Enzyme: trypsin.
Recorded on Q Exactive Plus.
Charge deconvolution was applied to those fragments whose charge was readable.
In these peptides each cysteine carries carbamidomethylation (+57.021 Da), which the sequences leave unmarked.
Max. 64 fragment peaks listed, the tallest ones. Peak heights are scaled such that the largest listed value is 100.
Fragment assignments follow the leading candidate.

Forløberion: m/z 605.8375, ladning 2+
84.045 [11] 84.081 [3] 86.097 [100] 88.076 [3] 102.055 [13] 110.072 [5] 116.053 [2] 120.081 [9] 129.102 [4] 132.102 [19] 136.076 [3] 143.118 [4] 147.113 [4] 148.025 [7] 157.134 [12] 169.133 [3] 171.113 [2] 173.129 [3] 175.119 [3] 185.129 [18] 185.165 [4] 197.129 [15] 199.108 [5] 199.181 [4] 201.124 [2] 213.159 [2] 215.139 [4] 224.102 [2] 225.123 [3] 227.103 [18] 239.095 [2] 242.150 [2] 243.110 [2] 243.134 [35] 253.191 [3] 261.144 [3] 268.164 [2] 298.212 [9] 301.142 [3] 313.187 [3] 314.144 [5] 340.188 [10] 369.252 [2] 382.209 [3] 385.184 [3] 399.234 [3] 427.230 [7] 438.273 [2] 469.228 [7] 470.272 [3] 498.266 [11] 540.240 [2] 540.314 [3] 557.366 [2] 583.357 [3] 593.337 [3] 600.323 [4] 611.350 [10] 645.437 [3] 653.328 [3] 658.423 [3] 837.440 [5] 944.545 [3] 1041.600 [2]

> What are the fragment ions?
84.045: imm(E-H2O), 86.097: imm(L/I), 102.055: imm(E), 132.102: y1, 157.134: a2, 185.129: b2, 199.108: internal PE-CO, 227.103: internal PE, 242.150: internal IAG, 243.110: internal AGGG, 243.134: y2-H2O, 261.144: y2, 298.212: b3, 340.188: internal PEI, 369.252: b4, 469.228: internal PEIE, 540.314: b7, 583.357: a8, 593.337: b8-H2O, 600.323: y5, 611.350: b8, 837.440: b10

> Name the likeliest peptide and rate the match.
ALIAGGGAPEIEL
Chance of being right: 99%
Also possible: none

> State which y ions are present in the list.
y1, y2 and y5.

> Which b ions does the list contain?
b2, b3, b4, b7, b8 and b10.

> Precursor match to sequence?
m/z (calc) = 605.8375; error = 0.0 ppm.